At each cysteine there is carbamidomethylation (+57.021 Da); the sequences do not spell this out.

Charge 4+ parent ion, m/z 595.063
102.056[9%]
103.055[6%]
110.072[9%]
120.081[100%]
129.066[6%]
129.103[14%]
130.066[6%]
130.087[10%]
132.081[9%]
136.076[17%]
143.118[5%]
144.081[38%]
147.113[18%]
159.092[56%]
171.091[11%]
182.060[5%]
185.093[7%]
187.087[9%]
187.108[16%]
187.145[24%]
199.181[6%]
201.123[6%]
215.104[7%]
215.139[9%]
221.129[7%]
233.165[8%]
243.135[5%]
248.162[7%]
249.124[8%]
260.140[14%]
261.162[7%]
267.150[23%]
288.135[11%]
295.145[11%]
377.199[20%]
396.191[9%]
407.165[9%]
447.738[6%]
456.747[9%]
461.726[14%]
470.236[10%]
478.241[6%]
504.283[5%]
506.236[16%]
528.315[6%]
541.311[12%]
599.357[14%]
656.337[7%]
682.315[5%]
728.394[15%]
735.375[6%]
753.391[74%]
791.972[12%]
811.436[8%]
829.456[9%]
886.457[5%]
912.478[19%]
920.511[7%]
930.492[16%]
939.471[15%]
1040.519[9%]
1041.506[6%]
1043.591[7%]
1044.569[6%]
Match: TIRLDETTLFFTWPDGHVTK - 0.99
Modified residues: none
Elemental formula: C110H165N27O32
Theoretical neutral mass: 2376.2114 Da
Backbone bonds with an ion: 11 of 19
Protein: Trimethyllysine dioxygenase, mitochondrial (TMLHE, Q9NVH6)
Residues: 108-127
Measured neutral mass: 2376.223 Da
Order taken from the database: T1-I2, R3-D5, L9-F11, G16-V18
Annotated peaks: 120.08: Imm-F, 753.39: y7, 159.09: Imm-W, 187.15: a2, 267.15: internal-FF-CO, 377.20: y7^2+, 912.48: b8-H2O, 147.11: y1, 506.24: internal-PDGHV, 930.49: b8, 939.47: y8, 728.39: b6, 461.73: y8-NH3^2+, 129.10: y1-H2O, 260.14: internal-TW-CO, 599.36: b5, 541.31: y5, 295.15: internal-FF, 288.14: internal-TW, 130.09: y1-NH3, 470.24: y8^2+, 396.19: internal-FFT, 215.14: b2, 102.06: Imm-E, 110.07: Imm-H, 1040.52: y9, 407.17: internal-PDGH, 456.75: b8-H2O^2+, 233.17: internal-LF-CO, 249.12: internal-FT, 811.44: b7-H2O, 221.13: internal-FT-CO, 656.34: y6, 261.16: internal-LF, 248.16: y2, 201.12: internal-VT, 735.38: y7-H2O

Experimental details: Material from Homo sapiens was analysed. Sample details: method: Q Exactive, LC-MS/MS. Digestion protease: trypsin. Fragmentation by HCD.